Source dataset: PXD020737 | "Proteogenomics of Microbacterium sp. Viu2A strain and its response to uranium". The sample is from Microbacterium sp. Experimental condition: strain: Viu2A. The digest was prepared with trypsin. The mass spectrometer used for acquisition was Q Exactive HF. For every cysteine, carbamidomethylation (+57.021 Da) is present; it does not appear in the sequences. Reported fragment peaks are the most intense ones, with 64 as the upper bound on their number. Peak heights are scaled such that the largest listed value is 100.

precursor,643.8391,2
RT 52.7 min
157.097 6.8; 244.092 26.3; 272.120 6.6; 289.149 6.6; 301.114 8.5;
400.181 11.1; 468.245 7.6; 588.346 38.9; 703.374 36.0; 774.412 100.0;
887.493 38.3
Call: VGDQIADGIATAR [0.99]
Calculated monoisotopic mass: 1285.6626 Da; Explained intensity: 93%; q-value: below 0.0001; Stretches of unproven order: V1-G2, D3-Q4, G8-R13
Peak annotations:
157.097 → b2
244.092 → int DQ
301.114 → int GDQ
400.181 → b4
588.346 → y6
703.374 → y7
774.412 → y8
887.493 → y9